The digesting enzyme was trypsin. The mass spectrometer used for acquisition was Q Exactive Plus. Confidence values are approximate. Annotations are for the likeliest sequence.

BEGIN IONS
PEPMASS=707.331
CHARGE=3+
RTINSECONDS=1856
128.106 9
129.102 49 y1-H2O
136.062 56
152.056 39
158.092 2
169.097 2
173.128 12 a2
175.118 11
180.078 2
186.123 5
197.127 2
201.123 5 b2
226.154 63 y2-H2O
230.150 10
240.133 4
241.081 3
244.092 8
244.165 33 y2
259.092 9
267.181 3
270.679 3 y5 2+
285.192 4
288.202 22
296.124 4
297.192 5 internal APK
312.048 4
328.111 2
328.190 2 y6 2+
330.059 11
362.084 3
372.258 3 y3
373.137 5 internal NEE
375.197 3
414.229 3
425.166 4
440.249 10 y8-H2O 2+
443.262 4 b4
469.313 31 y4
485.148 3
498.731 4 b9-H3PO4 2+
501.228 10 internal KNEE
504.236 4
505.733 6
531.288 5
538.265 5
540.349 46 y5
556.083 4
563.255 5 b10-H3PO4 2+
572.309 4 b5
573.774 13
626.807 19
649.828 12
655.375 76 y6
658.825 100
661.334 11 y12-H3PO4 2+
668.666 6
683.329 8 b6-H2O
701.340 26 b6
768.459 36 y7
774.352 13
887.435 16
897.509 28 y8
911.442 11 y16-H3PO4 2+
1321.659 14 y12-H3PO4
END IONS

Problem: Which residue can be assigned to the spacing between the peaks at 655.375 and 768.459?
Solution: The gap amounts to 113.084; the matching residue is leucine or isoleucine (L/I) at residue mass 113.084.

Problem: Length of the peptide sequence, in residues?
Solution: 18 amino acid residues.

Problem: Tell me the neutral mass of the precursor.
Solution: Evaluating 3 × (m/z − 1.00728) gives 2118.971 Da.

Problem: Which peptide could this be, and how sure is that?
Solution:
- VTKNEEPS(+79.97)EEEIDAPKPK (prob. 99%)

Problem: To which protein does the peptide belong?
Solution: Nucleolar RNA helicase 2 (DDX21, Q9NR30), residues 114 to 131.

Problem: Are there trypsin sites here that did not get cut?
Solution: 1 missed, following K3.